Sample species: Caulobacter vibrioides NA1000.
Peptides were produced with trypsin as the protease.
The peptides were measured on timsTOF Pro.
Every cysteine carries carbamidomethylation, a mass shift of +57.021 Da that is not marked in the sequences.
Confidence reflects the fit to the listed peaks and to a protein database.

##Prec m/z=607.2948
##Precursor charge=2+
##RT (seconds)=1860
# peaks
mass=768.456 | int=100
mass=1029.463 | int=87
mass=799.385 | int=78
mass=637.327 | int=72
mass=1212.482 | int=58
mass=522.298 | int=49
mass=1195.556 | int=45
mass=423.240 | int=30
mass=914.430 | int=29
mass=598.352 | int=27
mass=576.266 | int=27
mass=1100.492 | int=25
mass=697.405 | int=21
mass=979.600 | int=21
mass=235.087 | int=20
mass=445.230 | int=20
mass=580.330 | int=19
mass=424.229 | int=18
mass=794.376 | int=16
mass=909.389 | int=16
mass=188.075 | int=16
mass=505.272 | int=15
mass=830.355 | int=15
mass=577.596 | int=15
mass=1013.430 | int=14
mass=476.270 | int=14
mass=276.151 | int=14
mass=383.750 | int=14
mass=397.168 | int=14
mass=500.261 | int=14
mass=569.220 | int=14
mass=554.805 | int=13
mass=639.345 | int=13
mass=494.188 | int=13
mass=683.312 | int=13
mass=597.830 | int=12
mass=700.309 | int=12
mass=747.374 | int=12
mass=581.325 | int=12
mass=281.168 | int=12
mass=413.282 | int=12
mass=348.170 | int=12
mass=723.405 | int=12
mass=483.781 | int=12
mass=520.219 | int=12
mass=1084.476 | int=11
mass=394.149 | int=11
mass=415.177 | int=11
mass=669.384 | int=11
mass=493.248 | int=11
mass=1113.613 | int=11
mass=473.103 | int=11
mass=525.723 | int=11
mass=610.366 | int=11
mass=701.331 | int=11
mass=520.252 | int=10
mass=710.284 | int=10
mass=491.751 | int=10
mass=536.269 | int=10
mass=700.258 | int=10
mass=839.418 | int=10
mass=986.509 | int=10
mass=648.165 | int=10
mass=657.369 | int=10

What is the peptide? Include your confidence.
LADNYDVFTR
Conf.: almost certain
Could also be: none

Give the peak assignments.
b4-NH3 (397.168), y3 (423.240), y4-NH3 (505.272), y4 (522.298), y5 (637.327), y7 (914.430), y8 (1029.463), y9 (1100.492)

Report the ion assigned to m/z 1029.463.
Assignment for m/z 1029.463: y8, i.e. the last 8 residues (DNYDVFTR), charge 1+.

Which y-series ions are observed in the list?
y3, y4, y5, y7, y8 and y9.

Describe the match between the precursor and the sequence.
From the calculated m/z, 607.2960, an error of -2.0 ppm follows.